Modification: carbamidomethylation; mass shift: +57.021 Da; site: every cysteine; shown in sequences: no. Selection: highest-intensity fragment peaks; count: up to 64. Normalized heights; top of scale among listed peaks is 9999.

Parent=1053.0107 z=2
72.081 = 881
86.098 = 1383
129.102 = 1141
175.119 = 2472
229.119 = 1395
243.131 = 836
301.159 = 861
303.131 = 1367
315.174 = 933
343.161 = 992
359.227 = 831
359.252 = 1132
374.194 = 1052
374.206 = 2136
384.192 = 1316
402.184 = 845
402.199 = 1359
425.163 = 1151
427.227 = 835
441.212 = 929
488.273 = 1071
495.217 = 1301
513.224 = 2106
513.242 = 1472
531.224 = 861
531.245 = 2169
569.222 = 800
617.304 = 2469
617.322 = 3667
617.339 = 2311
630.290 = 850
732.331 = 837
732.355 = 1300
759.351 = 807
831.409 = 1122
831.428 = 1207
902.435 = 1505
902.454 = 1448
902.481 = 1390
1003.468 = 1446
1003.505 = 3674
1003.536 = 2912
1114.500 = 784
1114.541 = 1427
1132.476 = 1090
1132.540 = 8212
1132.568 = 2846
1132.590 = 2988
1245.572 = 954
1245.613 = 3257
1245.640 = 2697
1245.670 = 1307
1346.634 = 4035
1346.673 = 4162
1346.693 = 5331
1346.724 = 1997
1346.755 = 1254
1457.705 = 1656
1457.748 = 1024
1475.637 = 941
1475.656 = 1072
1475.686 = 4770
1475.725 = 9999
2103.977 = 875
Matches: {"TSGGVEVETIETAVDEELAR": 0.99}
Modifications: none
Molecular formula: C87H145N23O37
Explained intensity: 48%
Backbone bonds with an ion: 14 of 19
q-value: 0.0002
Species: Streptomyces globisporus
Observed mass: 2104.007 Da
Stretches of unproven order: T1-G4, E17-A19
Labelled peaks: [(72.08, "imm V"), (86.10, "imm L/I"), (175.12, "y1"), (229.12, "VE internal"), (303.13, "b4"), (343.16, "GGVE internal"), (374.21, "a5"), (384.19, "b5-H2O"), (402.20, "b5"), (488.27, "y4"), (513.22, "b6-H2O"), (531.25, "b6"), (617.32, "y5"), (732.36, "y6"), (759.35, "b8"), (831.43, "y7"), (902.45, "y8"), (1003.51, "y9"), (1114.54, "y10-H2O"), (1132.54, "y10"), (1245.64, "y11"), (1346.67, "y12"), (1457.71, "y13-H2O"), (1475.73, "y13")]

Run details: Derived from Streptomyces globisporus. Mycelium sonicated in ammonium bicarbonate, TCA/acetone precipitation, DTT reduction, iodoacetamide alkylation, trypsin/LysC digestion; microflow C18 LC (90 min gradient) on a TripleTOF 5600, positive ESI, data-dependent acquisition. Sample details: material: mycelium; setting: rhizosphere isolate of wild medicinal plants; medium: ISP-4 broth; time: 3 days growth; extract: intracellular proteins, tryptic digest. Proteolysis: trypsin. The peptides were measured on TripleTOF 5600.